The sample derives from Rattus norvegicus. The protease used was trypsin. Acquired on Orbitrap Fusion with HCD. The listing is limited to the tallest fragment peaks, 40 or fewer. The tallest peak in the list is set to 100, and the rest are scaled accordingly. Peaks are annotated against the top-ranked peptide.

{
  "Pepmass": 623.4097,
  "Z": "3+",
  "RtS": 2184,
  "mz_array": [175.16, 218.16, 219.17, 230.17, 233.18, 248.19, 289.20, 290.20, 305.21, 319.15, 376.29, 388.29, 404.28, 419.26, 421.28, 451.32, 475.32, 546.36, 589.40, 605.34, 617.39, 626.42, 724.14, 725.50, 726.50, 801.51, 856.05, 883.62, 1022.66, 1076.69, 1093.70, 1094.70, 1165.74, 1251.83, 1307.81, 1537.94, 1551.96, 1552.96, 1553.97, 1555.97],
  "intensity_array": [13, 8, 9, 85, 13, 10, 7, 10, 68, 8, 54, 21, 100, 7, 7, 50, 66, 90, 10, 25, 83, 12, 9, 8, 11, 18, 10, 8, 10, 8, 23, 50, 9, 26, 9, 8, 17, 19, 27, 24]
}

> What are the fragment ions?
| m/z | ion |
|---|---|
| 451.32 | y1 +K(tmtpro) |
| 883.62 | y2 +K(tmtpro) |
| 1251.83 | y6 |
| 626.42 | y6²⁺ |
| 404.28 | b1 +(tmtpro)-V |
| 475.32 | b2 +A |
| 546.36 | b3 +A |
| 617.39 | b4 +A |
| 376.29 | a1 |
| 589.40 | a4 |
| 801.51 | int PGTLK(tmtpro) |
| 305.21 | intact tag |

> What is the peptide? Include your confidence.
(tmtpro)-VAAAPGTLK(tmtpro)K(tmtpro) - secure, 99%

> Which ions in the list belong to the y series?
y1, y2 and y6.